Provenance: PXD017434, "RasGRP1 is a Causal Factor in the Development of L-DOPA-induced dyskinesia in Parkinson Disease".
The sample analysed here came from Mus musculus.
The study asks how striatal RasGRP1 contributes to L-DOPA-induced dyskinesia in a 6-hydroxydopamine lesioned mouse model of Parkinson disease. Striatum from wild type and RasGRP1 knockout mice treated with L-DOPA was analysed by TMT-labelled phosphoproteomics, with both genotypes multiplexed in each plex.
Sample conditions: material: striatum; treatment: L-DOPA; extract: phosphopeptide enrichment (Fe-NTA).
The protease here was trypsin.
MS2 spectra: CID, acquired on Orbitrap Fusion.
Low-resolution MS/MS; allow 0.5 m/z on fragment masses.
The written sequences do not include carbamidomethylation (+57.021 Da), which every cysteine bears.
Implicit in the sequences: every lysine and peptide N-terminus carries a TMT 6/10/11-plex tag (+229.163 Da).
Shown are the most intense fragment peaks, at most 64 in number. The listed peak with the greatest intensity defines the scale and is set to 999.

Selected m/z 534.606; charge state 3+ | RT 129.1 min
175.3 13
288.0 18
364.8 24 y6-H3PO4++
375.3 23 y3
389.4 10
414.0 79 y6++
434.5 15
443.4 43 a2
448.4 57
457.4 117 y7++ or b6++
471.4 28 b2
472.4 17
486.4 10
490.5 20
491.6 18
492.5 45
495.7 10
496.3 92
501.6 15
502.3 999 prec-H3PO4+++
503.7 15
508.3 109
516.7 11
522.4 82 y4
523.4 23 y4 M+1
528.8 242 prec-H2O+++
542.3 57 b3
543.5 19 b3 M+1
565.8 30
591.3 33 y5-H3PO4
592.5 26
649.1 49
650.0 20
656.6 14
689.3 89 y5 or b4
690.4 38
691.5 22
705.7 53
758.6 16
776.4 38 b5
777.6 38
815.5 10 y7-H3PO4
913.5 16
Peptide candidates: {"LQAFSHS[Phospho]FSIR": 0.80, "LQAFS[Phospho]HSFSIR": 0.15}
Protein match: Tumor protein D52 (Tpd52, F8WHQ1); Residues: 169-179; Taxon: Mus musculus; Observed mass: 1600.796 Da